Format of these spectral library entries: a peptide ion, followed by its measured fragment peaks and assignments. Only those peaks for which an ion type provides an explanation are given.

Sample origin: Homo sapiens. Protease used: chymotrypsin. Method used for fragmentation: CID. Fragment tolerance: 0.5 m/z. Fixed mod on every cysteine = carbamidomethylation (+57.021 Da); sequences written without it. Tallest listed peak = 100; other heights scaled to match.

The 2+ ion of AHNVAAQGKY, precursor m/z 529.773
209.16 43 b2+
310.25 4 y2+
323.25 14 b3+
367.23 16 y3+
394.22 5 a4+
422.28 22 b4+
493.27 28 b5+
520.68 68 prec-H2O++
564.32 19 b6+
566.30 16 y5+
637.36 39 y6+
638.43 6 y6+ isotope
692.38 42 b7+
693.39 7 b7+ isotope
736.45 25 y7+
737.40 5 y7+ isotope
749.41 28 b8+
750.43 6 b8+ isotope
850.43 100 y8+
851.43 23 y8+ isotope
877.46 9 b9+
Probability: 0.99

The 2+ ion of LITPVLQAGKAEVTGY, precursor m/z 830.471
340.21 28 y3+
439.29 15 y4+
637.45 15 b6+
666.83 80 y13++
711.70 79 b14++
717.63 100 y14++
765.45 33 b7+
767.42 12 y7+
821.38 21 prec-H2O++
895.50 34 y9+
896.50 16 y9+ isotope
1006.58 16 y10-NH3+
1023.52 27 y10+
1024.53 15 y10+ isotope
1136.58 20 y11+
1137.58 16 y11+ isotope
1221.69 23 b12+
1320.76 60 b13+
1321.76 55 b13+ isotope
1332.74 36 y13+
Probability: 0.99

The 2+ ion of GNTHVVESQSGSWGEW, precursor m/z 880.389
373.23 6 y3-H2O+
391.21 7 y3+
509.27 11 b5+
577.31 18 y4+
578.29 6 y4+ isotope
608.33 28 b6+
609.31 10 b6+ isotope
664.29 7 y5+
685.56 6 b13++
721.37 12 y6+
737.38 43 b7+
738.42 21 b7+ isotope
778.63 100 b15++
808.33 29 y7+
809.33 14 y7+ isotope
824.43 13 b8+
825.41 7 b8+ isotope
871.66 19 prec-H2O++
934.47 9 b9-H2O+
936.42 10 y8+
952.44 30 b9+
953.45 17 b9+ isotope
1023.43 33 y9+
1024.43 23 y9+ isotope
1039.51 16 b10+
1040.50 11 b10+ isotope
1096.54 10 b11+
1097.49 7 b11+ isotope
1152.51 21 y10+
1153.48 16 y10+ isotope
1165.51 6 b12-H2O+
1183.56 25 b12+
1184.57 20 b12+ isotope
1251.51 7 y11+
1351.59 10 b13-H2O+
1369.61 27 b13+
1370.63 27 b13+ isotope
1426.64 8 b14+
1427.64 8 b14+ isotope
Probability: 0.99

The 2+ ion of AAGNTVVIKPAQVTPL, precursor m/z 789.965
229.23 10 y2+
497.27 10 b6-NH3+
514.29 9 b6+
708.40 9 b8-H2O+ or y7-NH3+
709.31 29 b8-NH3+
710.29 8 b8-NH3+ isotope
724.47 100 b15++
725.42 30 y7+
781.07 66 prec-H2O++
837.52 8 b9-NH3+
853.49 37 y8+
966.54 23 y9+
1065.62 34 y10+
1066.71 9 y10+ isotope
1164.73 8 y11+
1249.72 25 b13+
1350.77 84 b14+
1351.73 23 b14+ isotope
Probability: 0.99